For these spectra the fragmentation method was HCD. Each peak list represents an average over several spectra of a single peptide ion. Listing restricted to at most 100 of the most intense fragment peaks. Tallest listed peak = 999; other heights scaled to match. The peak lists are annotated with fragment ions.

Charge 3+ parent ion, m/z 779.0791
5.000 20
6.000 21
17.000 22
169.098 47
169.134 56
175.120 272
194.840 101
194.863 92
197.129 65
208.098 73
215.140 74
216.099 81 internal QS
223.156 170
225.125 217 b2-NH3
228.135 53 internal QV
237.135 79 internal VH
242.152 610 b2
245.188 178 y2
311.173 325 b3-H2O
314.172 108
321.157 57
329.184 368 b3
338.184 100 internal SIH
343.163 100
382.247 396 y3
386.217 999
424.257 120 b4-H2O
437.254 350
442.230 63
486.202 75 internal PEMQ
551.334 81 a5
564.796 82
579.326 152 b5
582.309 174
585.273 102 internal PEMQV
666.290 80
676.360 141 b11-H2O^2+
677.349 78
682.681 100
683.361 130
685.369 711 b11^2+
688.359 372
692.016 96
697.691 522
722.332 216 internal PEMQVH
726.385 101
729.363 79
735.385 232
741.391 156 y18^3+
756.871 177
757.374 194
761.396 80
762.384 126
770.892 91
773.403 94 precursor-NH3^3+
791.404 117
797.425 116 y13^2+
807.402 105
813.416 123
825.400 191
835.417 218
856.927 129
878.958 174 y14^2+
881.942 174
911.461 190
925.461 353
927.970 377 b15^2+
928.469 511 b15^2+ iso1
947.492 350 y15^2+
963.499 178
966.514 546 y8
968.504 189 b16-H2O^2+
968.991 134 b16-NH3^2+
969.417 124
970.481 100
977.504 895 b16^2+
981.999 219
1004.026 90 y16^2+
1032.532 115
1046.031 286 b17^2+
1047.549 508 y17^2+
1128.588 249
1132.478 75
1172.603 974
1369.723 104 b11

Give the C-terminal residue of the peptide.
Leucine or isoleucine (L/I).

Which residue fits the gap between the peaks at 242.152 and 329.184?
Delta = 87.032; match: serine (S) (residue mass 87.032).

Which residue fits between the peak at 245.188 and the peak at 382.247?
The match is histidine (H): gap 137.059, residue mass 137.059.

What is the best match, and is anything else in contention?
IQSIHYLDRKDPEMQVHIL
Posterior probability: 99%